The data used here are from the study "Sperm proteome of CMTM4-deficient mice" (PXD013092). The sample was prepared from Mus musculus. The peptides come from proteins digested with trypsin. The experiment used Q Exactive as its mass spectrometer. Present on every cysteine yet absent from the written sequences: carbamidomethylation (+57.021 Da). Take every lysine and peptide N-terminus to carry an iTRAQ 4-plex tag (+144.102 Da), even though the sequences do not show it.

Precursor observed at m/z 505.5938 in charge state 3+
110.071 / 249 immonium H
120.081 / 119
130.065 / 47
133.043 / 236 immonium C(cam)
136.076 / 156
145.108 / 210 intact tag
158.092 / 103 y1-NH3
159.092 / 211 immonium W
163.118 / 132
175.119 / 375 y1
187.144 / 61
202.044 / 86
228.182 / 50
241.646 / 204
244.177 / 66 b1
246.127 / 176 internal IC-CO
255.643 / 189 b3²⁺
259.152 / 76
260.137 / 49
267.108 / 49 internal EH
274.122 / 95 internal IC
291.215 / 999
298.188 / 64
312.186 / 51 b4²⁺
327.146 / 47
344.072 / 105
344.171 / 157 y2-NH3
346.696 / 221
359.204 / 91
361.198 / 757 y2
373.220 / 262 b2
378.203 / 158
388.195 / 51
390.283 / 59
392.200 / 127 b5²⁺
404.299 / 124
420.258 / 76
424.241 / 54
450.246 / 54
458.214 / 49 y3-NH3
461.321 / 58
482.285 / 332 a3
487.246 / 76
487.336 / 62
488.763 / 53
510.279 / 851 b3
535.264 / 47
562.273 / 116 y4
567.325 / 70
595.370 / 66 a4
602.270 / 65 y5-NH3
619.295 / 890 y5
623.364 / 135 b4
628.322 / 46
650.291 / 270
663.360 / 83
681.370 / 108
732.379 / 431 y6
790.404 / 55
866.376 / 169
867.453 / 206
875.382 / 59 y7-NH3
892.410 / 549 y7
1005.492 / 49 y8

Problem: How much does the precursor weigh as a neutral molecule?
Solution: Neutral mass = 3 × (m/z − 1.00728) = 1513.760 Da.

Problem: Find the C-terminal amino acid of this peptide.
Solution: R, that is, arginine.

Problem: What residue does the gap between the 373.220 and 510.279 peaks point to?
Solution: The gap comes to 137.059. The residue that fits is histidine (H), residue mass 137.059.

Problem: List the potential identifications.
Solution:
  VEHICIGSNWR (0.99)

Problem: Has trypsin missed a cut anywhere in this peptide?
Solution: Count: 0.

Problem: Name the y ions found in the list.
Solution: y1, y2, y4, y5, y6, y7 and y8.

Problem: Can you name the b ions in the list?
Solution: b1, b2, b3, b4 and b5.

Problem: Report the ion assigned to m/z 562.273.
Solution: The peak at m/z 562.273 is the ion y4, which here means the last 4 residues (SNWR), charge 1+.